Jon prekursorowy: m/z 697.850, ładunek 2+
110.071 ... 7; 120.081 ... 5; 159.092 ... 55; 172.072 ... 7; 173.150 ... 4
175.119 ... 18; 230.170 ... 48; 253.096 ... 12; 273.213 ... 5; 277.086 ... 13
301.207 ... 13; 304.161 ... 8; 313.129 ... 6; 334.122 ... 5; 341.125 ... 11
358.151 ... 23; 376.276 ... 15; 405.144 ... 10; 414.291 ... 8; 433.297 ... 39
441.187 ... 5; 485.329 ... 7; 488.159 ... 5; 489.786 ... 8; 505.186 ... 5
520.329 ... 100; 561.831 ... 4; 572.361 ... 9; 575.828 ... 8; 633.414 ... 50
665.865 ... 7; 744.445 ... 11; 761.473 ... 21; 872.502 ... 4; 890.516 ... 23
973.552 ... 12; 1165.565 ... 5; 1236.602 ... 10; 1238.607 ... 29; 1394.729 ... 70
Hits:
1. NGWM(ox)EQISGK(tmt): very strong
PTMs: oxidation on M4 and a TMT 6/10/11-plex tag on K10; Formula: C57[13C]4H96N15[15N]O19S; Calculated mass: 1393.6863 Da; Intensity explained: 65%; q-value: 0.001; Protein: Heterochromatin protein 1-binding protein 3 (HP1BP3, Q5SSJ5); Species: Homo sapiens; Neutral mass: 1393.685 Da
Identified fragments: [(159.092, "imm W"), (172.072, "b2"), (230.170, "whole tag"), (277.086, "internal M(ox)E"), (334.122, "internal WM(ox)"), (341.125, "b3-NH3"), (358.151, "b3"), (376.276, "y1"), (405.144, "internal M(ox)EQ"), (433.297, "y2"), (441.187, "b4-CH4SO"), (488.159, "b4-NH3"), (505.186, "b4"), (520.329, "y3"), (633.414, "y4"), (744.445, "y5-NH3"), (761.473, "y5"), (872.502, "y6-H2O"), (890.516, "y6"), (973.552, "y7-CH4SO")]

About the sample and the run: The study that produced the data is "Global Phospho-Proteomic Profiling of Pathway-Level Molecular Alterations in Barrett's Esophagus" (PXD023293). Source species: Homo sapiens. Sample conditions: material: esophageal biopsy; multiplexed: Barrett's esophagus, paired adjacent normal and non-Barrett's control biopsies. Protease: trypsin. MS/MS acquired on Q Exactive HF-X. Where isotope peaks gave a fragment's charge, it was converted to its singly charged m/z.